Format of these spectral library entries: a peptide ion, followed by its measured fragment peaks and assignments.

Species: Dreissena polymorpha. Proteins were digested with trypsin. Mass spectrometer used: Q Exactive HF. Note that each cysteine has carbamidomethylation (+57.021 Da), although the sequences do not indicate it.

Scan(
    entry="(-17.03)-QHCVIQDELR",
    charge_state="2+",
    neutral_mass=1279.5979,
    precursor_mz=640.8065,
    ions=[(101.071, 10, "imm(Q)"), (104.053, 13), (110.072, 26, "imm(H)"), (112.087, 8, "imm(R-NH3)"), (120.081, 17), (127.087, 9), (129.102, 37), (130.086, 6), (133.043, 10, "imm(C(cam))"), (136.076, 60), (147.113, 8), (153.066, 9), (158.092, 13, "y1-NH3"), (159.091, 9), (166.061, 6), (170.093, 41), (175.119, 56, "y1"), (176.082, 9), (187.144, 7), (197.128, 7), (207.113, 8), (212.923, 7), (212.947, 5), (215.139, 7), (218.096, 20), (221.104, 71, "a2"), (229.064, 7), (232.110, 11, "int(CV-CO)"), (246.090, 9), (249.098, 100, "b2"), (249.127, 4), (249.158, 11), (260.106, 7, "int(CV)"), (262.151, 6), (288.203, 31, "y2"), (317.192, 9), (318.119, 20), (319.709, 8), (377.222, 8), (381.136, 23, "a3"), (389.194, 7), (409.129, 93, "b3"), (417.187, 19), (417.245, 28, "y3"), (430.273, 8), (480.204, 16, "a4"), (508.199, 32, "b4"), (532.273, 16, "y4"), (586.292, 7), (593.345, 20), (621.282, 6, "b5"), (632.804, 9), (643.308, 12, "y5-NH3"), (660.331, 49, "y5"), (749.425, 7), (773.416, 81, "y6"), (806.451, 29), (872.482, 47, "y7"), (921.481, 26), (1003.507, 7), (1015.487, 8, "y8-NH3"), (1032.516, 50, "y8"), (1036.507, 45), (1177.543, 13)]
)
Match confidence: confident, 99%

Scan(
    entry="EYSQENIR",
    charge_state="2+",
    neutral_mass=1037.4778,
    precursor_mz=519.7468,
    ions=[(72.081, 30), (73.047, 5), (74.061, 2), (84.045, 8, "imm(E-H2O)"), (84.076, 2), (84.081, 47), (86.097, 20, "imm(L/I)"), (91.058, 10), (101.071, 6, "imm(Q)"), (102.055, 9, "a1"), (105.066, 5), (110.072, 23), (127.086, 5), (129.102, 43), (130.086, 10), (136.076, 25, "imm(Y)"), (147.113, 10), (149.045, 13), (157.097, 7), (159.092, 4), (167.055, 38), (175.119, 14, "y1"), (187.073, 2), (187.144, 2), (191.082, 2), (201.066, 2), (213.927, 5), (216.098, 6), (223.064, 5), (225.042, 3), (226.119, 2), (227.101, 4), (239.093, 9), (247.107, 21), (265.117, 21, "a2"), (275.103, 2, "b2-H2O"), (276.156, 2), (281.050, 9), (288.203, 5, "y2"), (299.061, 100), (321.171, 2, "y5-H2O^2"), (341.661, 2), (344.975, 22), (355.071, 2), (359.028, 15), (361.150, 2), (370.688, 9), (372.134, 2), (373.208, 7), (402.243, 10, "y3"), (415.036, 14), (514.263, 2, "y4-NH3"), (531.288, 22, "y4"), (642.323, 6, "y5-NH3"), (643.314, 7), (659.353, 9, "y5"), (673.362, 2), (678.338, 2), (729.347, 2, "y6-NH3"), (740.368, 4), (744.335, 4), (746.378, 26, "y6"), (801.468, 9), (802.456, 4)]
)
Match confidence: confident, 99%

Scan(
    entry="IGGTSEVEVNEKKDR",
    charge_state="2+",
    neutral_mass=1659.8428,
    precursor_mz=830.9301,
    ions=[(129.102, 13), (175.119, 55, "y1"), (546.336, 18, "y4"), (774.379, 26, "y14^2"), (789.415, 54, "y6"), (888.485, 65, "y7"), (1017.536, 100, "y8"), (1018.526, 43), (1116.602, 83, "y9"), (1245.648, 36, "y10"), (1332.665, 47, "y11")]
)
Match confidence: confident, 99%

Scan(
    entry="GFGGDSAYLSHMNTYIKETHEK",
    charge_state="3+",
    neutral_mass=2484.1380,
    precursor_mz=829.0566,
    ions=[(175.119, 14), (177.102, 100, "a2"), (183.149, 4), (204.134, 5), (205.097, 23, "b2"), (212.103, 5), (225.098, 5, "int(SH)"), (227.101, 4), (249.159, 4), (251.645, 18), (260.086, 5), (262.119, 4, "b3"), (276.155, 6, "y2"), (277.118, 4), (360.196, 5), (368.155, 4, "int(ETH)"), (380.696, 5), (388.158, 5), (402.235, 14), (413.217, 6, "y3"), (514.266, 12, "y4"), (564.288, 14), (576.301, 6), (578.271, 4), (642.777, 5), (643.302, 8, "y5"), (663.328, 4), (686.321, 5), (760.383, 47), (765.867, 8, "y12^2"), (766.361, 17), (771.398, 20, "y6"), (790.365, 5), (809.391, 14, "y13^2"), (810.405, 6), (823.431, 6), (824.092, 20), (865.935, 5, "y14^2"), (866.444, 14), (884.490, 7, "y7"), (884.911, 5), (930.479, 6), (947.470, 15, "y15^2"), (982.977, 6, "y16^2"), (1018.476, 6), (1026.995, 7), (1036.463, 6), (1047.551, 11, "y8"), (1068.000, 5), (1116.522, 5), (1141.027, 17, "y20^2"), (1142.027, 18), (1244.620, 6, "y10-H2O"), (1262.641, 16, "y10"), (1393.682, 18, "y11"), (1617.748, 6, "y13"), (1619.776, 5)]
)
Match confidence: confident, 99%